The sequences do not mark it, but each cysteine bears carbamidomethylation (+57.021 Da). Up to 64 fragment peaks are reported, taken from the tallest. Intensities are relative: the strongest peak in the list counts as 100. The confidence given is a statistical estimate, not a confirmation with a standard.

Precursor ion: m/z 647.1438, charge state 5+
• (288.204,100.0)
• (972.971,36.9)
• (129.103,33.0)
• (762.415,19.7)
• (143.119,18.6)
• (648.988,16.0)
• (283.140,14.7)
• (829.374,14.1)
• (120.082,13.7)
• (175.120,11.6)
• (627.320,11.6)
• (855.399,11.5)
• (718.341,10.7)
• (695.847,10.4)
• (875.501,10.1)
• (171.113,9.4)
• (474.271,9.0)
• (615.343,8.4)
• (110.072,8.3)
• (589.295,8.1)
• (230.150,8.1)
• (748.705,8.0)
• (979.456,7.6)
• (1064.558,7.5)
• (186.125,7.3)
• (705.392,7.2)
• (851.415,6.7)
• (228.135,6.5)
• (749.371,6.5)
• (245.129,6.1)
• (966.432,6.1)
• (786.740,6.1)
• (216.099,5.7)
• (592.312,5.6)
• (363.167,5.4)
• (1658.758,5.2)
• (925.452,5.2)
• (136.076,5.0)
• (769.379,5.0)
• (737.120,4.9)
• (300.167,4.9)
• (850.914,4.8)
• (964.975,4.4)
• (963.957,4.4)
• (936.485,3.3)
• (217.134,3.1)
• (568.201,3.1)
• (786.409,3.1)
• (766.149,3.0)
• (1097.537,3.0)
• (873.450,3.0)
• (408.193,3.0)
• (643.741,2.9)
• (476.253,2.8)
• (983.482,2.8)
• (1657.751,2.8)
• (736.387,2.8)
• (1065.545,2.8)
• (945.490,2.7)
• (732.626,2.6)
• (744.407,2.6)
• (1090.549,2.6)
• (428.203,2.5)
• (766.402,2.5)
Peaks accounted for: 175.120 -> y1; 288.204 -> y2; 474.271 -> y4; 589.295 -> y5; 718.341 -> y6; 855.399 -> y7; 428.203 -> y7²⁺; 983.482 -> y8; 1097.537 -> y9; 627.320 -> y11²⁺; 695.847 -> y12²⁺; 769.379 -> y13²⁺; 850.914 -> y14²⁺; 972.971 -> y16²⁺; 648.988 -> y16³⁺; 1065.545 -> y18²⁺; 748.705 -> y19³⁺; 786.409 -> y20³⁺; 171.113 -> b2; 615.343 -> b6; 762.415 -> b7; 875.501 -> b8; 963.957 -> y16-H2O²⁺; 744.407 -> b7-H2O; 143.119 -> a2; 643.741 -> parent-NH3⁵⁺; 186.125 -> internal GK; 216.099 -> internal SQ; 217.134 -> internal PF-CO; 228.135 -> internal IN; 230.150 -> internal TK; 245.129 -> internal PF; 300.167 -> internal NGK; 363.167 -> internal SQF; 408.193 -> internal PFY; 476.253 -> internal SQFL; 110.072 -> imm H; 120.082 -> imm F; 136.076 -> imm Y; 786.740 -> y20³⁺ iso1; 851.415 -> y14²⁺ iso1
Likeliest peptide: AVTKSQFLINGKPFYFHGVNKHEDADIR
Conf.: 0.99
Modifications: none; Chemical formula: C148H223N41O41; Monoisotopic mass: 3230.6625 Da; Measured neutral mass: 3230.683 Da; Order not shown by the fragments: A1-V2, T3-Q6, G11-K12, P13-F14, G18-V19, A25-D26

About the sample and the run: Sample species: Homo sapiens. Fragmentation was carried out by HCD.